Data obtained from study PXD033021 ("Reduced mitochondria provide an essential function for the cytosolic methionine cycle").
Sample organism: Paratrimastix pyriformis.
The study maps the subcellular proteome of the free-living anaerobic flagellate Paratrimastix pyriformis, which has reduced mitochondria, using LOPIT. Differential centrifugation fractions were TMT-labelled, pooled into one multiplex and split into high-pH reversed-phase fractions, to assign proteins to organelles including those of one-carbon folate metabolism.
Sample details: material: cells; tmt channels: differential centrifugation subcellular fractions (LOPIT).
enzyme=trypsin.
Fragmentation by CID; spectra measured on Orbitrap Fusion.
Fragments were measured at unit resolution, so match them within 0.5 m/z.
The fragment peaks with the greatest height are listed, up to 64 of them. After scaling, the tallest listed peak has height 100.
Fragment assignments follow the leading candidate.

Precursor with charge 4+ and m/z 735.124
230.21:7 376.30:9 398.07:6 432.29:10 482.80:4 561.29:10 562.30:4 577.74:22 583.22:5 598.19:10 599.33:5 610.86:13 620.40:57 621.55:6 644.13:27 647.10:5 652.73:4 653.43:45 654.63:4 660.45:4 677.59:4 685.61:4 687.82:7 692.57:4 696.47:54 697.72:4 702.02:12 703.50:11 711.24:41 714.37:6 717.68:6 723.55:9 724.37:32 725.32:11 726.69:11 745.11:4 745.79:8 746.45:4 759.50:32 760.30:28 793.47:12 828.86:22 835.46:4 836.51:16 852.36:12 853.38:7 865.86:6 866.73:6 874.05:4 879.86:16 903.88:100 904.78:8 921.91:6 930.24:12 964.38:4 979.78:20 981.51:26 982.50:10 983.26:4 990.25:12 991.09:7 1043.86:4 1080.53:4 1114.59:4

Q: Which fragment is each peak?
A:
y3 +EQR	432.29
y4 +E	561.29
y5 +Y	724.37
y6 +Q	852.36
y7 +E	981.51
y8 +V	1080.53
y11 2+ +PDQ	711.24
y12 2+ +A	746.45
y16 2+	990.25
b12 2+	759.50
b14 3+ +PD	577.74
b15 3+ +Q	620.40
b16 3+ +V	653.43
b17 3+ +E	696.47
b19 3+ +QY	793.47
b20 3+ +E	836.51
y11-H2O 2+	702.02
y4 M+1	562.30
y5 M+1	725.32
y6 M+1	853.38
y7 M+1	982.50

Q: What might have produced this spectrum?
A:
1. [TMT6plex]-APAELTFPRPHAPDQVEQYEEQR - 0.99

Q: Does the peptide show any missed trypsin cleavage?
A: Missed sites: 0.

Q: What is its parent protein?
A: Uncharacterized protein (PAPYR_2284, A0ABQ8USD0), residues 256 to 278.